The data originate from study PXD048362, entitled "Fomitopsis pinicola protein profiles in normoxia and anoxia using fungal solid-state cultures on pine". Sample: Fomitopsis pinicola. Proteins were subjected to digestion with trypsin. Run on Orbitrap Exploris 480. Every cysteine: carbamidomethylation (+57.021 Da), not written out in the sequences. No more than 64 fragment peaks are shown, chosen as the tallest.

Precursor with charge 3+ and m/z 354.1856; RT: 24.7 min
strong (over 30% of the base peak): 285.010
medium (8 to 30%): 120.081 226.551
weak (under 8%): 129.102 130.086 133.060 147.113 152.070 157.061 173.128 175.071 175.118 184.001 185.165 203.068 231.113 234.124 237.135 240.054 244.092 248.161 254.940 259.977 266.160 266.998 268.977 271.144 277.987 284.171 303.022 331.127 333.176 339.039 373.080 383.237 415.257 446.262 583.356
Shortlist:
  SDQFSIVHK	high, 90%
Modifications: none
Error: +0.1 ppm
Matched intensity: 16%
Bond coverage: 6 of 8
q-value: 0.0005
Source protein: Oxidative stress survival Svf1-like protein (FOMPIDRAFT_96051, S8G5T7)
Neutral mass: 1059.535 Da
Order taken from the database: S1-D2, S5-I6
Marked peaks:
147.113 y1
284.171 y2
383.237 y3
583.356 y5
203.068 b2
331.127 b3
129.102 y1-H2O
130.086 y1-NH3
266.160 y2-H2O
175.071 a2
120.081 Imm-F